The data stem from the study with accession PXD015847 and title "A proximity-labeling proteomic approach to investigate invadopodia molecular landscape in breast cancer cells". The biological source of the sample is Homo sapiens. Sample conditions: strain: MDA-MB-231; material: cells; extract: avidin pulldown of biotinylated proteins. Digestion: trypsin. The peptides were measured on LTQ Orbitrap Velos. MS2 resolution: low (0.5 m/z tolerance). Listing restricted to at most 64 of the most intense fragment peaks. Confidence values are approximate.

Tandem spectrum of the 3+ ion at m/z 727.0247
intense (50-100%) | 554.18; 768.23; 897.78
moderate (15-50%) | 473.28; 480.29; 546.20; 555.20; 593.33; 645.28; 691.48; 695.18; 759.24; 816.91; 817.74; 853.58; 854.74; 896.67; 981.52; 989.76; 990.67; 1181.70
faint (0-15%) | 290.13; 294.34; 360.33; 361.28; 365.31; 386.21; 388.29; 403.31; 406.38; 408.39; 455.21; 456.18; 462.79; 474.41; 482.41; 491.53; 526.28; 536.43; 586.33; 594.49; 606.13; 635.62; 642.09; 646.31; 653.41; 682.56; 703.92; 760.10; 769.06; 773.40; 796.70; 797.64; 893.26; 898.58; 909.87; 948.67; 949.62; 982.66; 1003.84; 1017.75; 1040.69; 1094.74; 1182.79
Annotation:
y2 294.34
y3 365.31
y4 480.29
y5 593.33
y7 853.58
y8 981.52
y8++ 491.53
y9 1094.74
y10 1181.70
y12++ 703.92
y13++ 768.23
y14++ 817.74
y15++ 897.78
b3 386.21
b4 546.20
b5 645.28
b6 773.40
y5 13C 594.49
b5 13C 646.31
y7 13C 854.74
y8 13C 982.66
y10 13C 1182.79
Candidate peptides:
1. C[Pyro-carbamidomethyl]IEC[Carbamidomethyl]VQPQSLQFIIDAFK [medium]
Precursor neutral mass: 2178.052 Da